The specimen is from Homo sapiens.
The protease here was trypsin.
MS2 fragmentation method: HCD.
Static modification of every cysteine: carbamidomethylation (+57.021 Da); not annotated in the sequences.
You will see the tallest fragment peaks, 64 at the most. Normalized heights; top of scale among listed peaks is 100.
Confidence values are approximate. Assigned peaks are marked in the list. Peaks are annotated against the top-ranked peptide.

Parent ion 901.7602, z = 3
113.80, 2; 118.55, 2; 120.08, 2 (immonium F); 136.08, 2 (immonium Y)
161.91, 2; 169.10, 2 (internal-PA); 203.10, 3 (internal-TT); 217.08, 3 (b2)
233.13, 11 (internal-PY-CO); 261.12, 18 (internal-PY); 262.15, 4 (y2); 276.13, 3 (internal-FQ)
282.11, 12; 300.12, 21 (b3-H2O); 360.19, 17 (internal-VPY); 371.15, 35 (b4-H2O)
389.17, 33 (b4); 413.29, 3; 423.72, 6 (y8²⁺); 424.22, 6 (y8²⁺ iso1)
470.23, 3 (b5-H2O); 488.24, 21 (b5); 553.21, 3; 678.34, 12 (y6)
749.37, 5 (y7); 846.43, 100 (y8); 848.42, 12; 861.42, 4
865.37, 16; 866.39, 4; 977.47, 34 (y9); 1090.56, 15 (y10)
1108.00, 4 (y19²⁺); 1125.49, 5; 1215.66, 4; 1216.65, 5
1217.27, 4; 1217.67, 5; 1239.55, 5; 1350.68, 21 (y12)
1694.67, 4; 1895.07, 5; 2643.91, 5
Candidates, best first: {"DTTAVPYVFQDDPYLMPASSLESR isolated at M+1": "very likely"}
Modifications: none
Elemental formula: C120H180N28O41S
Share of listed intensity explained: 79%
Cleavages seen: 10 of 23
Precursor neutral mass: 2702.259 Da (M+1 peak)
Order taken from the database: D1-T2, T3-A4, P6-D12, P13-Y14, S19-E22, S23-R24